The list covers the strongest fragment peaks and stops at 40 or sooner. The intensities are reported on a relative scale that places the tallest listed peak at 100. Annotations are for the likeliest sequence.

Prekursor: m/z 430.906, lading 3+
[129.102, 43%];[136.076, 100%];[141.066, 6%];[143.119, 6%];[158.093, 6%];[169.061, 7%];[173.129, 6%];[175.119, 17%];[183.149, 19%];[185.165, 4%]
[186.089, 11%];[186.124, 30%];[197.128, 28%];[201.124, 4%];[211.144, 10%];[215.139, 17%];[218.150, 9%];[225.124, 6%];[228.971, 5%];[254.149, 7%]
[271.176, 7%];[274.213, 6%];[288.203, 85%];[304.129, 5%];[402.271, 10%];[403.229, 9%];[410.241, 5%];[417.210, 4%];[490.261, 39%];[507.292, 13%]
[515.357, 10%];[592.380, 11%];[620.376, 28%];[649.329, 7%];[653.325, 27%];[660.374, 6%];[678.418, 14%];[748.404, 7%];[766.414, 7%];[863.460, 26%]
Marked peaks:
136.076	imm Y
158.093	y1-NH3
175.119	y1
183.149	int PL-CO
186.124	int GK
211.144	int PL
215.139	a2
225.124	b2-H2O
254.149	b5-H2O^2+
271.176	y2-NH3
288.203	y2
403.229	y3
410.241	b4-H2O
490.261	y4
507.292	b5-H2O
620.376	b6-H2O
653.325	y5
748.404	y6-H2O
766.414	y6
863.460	y7
First choice: ELGKPLYSDIR [0.80] or ELGKPIYSDIR [0.20]
I/L variants: identical fragment masses.
Neutral mass: 1289.696 Da

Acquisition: Sample details: organism: Metallosphaera javensis; material: whole cells; treatment: none (host monoculture). Cleaved with trypsin. Spectra from Orbitrap Exploris 480, fragmentation method HCD.